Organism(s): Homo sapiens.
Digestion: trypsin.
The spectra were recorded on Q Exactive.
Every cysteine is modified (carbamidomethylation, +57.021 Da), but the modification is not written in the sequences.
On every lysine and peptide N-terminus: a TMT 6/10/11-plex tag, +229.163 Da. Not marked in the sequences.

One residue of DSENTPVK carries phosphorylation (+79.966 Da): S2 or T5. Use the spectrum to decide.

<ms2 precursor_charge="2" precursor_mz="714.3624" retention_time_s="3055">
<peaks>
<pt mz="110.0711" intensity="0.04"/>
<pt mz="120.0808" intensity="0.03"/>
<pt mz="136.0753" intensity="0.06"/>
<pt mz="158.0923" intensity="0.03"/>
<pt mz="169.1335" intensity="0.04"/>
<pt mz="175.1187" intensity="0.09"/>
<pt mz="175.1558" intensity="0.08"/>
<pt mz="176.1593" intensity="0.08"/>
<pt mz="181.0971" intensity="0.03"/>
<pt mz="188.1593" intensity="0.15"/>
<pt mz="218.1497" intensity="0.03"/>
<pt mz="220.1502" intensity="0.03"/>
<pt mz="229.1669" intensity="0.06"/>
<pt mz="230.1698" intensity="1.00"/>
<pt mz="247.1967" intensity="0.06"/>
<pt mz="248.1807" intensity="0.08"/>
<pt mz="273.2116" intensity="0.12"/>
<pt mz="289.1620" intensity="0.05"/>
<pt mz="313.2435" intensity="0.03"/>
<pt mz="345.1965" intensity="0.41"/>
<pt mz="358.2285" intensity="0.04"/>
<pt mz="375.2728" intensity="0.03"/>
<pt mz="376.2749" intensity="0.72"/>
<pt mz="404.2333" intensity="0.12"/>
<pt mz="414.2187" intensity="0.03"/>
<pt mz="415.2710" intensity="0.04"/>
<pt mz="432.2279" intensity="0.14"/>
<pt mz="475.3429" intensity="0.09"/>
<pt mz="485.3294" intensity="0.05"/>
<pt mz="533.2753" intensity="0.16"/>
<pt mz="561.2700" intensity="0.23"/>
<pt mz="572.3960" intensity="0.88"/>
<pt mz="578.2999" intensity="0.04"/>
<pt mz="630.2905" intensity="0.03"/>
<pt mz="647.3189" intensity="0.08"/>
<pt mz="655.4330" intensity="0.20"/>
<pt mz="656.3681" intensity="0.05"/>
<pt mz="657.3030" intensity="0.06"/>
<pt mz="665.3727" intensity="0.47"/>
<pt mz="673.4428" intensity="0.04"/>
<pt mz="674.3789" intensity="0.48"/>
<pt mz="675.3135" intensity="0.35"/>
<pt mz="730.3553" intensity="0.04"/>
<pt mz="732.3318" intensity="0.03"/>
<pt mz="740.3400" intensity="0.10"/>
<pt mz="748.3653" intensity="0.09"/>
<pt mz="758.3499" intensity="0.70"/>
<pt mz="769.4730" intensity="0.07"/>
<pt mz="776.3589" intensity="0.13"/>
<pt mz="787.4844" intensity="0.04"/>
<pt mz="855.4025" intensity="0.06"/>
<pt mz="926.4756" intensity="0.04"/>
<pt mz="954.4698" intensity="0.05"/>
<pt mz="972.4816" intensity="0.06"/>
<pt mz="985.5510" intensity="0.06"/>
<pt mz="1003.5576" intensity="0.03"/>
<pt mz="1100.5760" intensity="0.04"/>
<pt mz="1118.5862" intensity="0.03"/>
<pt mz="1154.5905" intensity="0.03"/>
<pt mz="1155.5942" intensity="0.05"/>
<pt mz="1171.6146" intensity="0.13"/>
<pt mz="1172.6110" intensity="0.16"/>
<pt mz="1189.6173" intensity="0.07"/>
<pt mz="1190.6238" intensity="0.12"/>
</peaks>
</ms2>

The site that agrees with b2+ at 432.2279, b3+ at 561.2700 and b4+ at 675.3135 is T5 and not S2. The modification is on T5: DSENT[Phospho]PVK.

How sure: secure
Explained peaks: [(376.2749, "y1+ +K"), (475.3429, "y2+ +V"), (572.3960, "y3+ +P"), (345.1965, "b1+ +D"), (432.2279, "b2+ +S"), (561.2700, "b3+ +E"), (675.3135, "b4+ +N"), (655.4330, "y4-H3PO4+"), (769.4730, "y5-H3PO4+"), (985.5510, "y7-H3PO4+"), (414.2187, "b2-H2O+"), (657.3030, "b4-H2O+"), (758.3499, "b5-H3PO4+"), (855.4025, "b6-H3PO4+"), (954.4698, "b7-H3PO4+"), (404.2333, "a2+"), (533.2753, "a3+"), (647.3189, "a4+"), (665.3727, "precursor-H3PO4++"), (230.1698, "tag ion")]